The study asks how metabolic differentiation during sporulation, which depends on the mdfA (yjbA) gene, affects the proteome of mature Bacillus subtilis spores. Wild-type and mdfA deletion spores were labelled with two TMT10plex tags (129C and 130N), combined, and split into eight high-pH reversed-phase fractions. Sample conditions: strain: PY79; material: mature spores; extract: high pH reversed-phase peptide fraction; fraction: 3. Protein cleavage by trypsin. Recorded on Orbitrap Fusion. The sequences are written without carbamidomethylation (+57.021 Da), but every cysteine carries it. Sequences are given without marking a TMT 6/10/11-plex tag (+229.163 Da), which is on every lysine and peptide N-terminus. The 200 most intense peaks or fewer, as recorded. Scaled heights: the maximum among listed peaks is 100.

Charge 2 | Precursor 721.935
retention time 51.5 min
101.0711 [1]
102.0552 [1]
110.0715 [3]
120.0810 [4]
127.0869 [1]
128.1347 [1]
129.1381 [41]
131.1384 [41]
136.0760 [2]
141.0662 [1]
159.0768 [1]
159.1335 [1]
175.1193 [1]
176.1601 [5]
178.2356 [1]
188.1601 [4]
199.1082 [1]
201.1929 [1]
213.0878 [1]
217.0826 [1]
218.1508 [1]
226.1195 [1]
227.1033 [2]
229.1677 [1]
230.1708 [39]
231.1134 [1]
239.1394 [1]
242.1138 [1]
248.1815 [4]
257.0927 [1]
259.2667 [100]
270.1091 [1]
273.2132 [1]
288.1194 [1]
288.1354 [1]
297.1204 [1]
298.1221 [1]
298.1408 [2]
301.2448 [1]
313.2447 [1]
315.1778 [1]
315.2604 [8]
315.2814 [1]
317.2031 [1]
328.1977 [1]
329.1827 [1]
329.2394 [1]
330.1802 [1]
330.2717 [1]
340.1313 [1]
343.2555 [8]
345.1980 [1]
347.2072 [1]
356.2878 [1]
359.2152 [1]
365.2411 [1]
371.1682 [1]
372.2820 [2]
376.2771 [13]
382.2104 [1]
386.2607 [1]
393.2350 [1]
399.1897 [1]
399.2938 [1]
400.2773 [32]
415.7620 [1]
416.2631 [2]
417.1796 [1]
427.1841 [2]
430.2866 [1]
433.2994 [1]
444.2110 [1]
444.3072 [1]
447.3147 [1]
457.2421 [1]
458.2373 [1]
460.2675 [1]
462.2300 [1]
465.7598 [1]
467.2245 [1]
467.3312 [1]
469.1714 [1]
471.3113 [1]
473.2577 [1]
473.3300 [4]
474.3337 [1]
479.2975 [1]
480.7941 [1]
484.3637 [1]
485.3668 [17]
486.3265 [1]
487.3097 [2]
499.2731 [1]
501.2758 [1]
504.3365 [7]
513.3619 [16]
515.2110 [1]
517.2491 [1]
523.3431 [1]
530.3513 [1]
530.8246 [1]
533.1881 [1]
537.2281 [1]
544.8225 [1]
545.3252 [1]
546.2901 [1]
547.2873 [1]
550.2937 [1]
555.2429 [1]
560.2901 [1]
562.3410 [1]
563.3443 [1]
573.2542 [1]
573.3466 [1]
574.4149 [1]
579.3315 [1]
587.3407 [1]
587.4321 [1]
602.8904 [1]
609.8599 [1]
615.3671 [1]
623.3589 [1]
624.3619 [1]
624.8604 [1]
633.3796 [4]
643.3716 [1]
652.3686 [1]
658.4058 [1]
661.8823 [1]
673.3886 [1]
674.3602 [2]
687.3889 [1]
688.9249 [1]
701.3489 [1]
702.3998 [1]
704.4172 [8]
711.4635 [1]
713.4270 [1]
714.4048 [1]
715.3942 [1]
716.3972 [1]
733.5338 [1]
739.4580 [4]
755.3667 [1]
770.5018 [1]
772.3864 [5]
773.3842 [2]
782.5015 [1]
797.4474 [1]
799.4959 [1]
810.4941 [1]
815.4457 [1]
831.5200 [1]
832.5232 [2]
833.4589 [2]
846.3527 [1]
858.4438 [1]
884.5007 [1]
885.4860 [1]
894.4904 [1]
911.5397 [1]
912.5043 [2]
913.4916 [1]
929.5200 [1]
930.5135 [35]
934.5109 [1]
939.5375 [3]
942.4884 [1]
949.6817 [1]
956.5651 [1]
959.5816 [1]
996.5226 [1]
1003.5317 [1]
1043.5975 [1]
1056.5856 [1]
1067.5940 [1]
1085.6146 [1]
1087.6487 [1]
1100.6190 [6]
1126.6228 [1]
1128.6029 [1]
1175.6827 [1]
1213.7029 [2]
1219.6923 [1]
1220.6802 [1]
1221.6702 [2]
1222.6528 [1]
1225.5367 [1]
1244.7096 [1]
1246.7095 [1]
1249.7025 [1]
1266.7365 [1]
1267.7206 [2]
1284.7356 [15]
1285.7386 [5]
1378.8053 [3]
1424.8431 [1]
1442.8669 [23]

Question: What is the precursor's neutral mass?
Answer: The expression (m/z − 1.00728) × 2 evaluates to 1441.855 Da.

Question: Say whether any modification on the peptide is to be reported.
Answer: Modifications to report: none.

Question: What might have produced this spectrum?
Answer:
* LGIPEAEQK [99%]

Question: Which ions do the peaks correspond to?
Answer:
  101.0711 Imm-Q
  102.0552 Imm-E
  128.1347 tag reporter
  129.1381 tag reporter
  131.1384 tag reporter
  199.1082 int(PE-CO)
  227.1033 int(PE)
  230.1708 cleaved tag
  298.1408 int(PEA)
  315.2604 a1+
  343.2555 b1+
  372.2820 a2+
  376.2771 y1+
  400.2773 b2+
  427.1841 int(PEAE)
  457.2421 y6-NH3++
  465.7598 y6++
  485.3668 a3+
  486.3265 y2-H2O+
  487.3097 y2-NH3+
  504.3365 y2+
  513.3619 b3+
  555.2429 int(PEAEQ)
  615.3671 y3-H2O+
  633.3796 y3+
  687.3889 y4-NH3+
  704.4172 y4+
  711.4635 a5+
  713.4270 precursor-NH3++
  739.4580 b5+
  782.5015 a6+
  810.4941 b6+
  815.4457 y5-H2O+
  833.4589 y5+
  911.5397 a7+
  912.5043 y6-H2O+
  913.4916 y6-NH3+
  930.5135 y6+
  939.5375 b7+
  1043.5975 y7+
  1067.5940 b8+
  1100.6190 y8+
  1442.8669 precursor+

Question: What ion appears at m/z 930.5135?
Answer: It is y6+ at m/z 930.5135: the last 6 residues (PEAEQK), charge 1+.

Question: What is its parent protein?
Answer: Iron-sulfur cluster assembly protein SufB (sufB, O32162), residues 106 to 114.

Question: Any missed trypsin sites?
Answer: Missed sites: 0.